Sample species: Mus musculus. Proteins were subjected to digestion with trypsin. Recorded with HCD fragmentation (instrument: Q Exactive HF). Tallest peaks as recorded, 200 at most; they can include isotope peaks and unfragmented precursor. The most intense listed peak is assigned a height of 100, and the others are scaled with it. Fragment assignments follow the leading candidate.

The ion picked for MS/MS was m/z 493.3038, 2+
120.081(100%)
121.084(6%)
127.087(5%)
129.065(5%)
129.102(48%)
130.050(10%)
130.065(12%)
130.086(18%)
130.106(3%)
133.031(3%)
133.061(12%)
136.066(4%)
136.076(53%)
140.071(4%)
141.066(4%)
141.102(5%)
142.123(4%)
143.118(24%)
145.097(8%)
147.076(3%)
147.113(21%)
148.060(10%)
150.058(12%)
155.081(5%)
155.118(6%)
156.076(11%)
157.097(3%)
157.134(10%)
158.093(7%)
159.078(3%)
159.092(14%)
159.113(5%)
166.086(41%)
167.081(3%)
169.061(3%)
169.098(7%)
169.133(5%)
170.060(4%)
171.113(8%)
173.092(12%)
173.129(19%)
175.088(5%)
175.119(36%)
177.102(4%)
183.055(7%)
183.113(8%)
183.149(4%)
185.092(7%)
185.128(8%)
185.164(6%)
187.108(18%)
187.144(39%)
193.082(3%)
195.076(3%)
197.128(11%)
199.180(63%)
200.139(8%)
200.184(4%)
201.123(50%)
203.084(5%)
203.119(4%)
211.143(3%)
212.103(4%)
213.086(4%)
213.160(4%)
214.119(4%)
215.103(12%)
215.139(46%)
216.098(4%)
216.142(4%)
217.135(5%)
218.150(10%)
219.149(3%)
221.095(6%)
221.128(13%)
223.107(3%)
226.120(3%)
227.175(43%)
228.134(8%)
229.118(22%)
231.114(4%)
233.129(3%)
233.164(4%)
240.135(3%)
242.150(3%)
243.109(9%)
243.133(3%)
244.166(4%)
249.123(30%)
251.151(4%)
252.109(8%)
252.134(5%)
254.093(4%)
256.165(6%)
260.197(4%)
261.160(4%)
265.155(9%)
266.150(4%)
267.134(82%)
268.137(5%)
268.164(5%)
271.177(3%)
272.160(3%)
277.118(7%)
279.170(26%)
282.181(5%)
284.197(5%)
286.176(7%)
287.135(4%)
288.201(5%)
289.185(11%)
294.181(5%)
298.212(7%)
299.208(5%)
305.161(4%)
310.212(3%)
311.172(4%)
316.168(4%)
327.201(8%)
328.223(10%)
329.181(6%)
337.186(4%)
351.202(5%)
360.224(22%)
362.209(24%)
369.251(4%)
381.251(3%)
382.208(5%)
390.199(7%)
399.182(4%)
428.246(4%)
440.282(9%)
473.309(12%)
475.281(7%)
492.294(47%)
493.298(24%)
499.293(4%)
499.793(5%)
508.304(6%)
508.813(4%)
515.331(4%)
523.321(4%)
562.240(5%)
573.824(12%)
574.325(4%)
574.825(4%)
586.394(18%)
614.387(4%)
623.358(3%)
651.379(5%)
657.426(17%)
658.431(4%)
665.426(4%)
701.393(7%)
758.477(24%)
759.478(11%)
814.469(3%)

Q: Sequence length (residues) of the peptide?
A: A total of 11 residues.

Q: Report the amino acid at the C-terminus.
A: Lysine [K].

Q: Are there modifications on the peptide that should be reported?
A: Nope.

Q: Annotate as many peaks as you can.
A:
129.102,y(1)-H2O
130.086,y(1)-NH3
147.113,y(1)
200.139,a(3)
201.123,y(2)-NH3
218.150,y(2)
228.134,b(3)
271.177,y(3)-H2O
272.160,y(3)-NH3
289.185,y(3)
311.172,b(4)-H2O
329.181,b(4)
360.224,y(4)
382.208,b(5)-H2O
473.309,y(5)
586.394,y(6)
657.426,y(7)
658.431,y(7) isotope
758.477,y(8)
759.478,y(8) isotope

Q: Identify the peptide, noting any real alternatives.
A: GGITALIAAAK 0.99

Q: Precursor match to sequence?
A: Against the calculated m/z of 493.3057, the error is -3.8 ppm.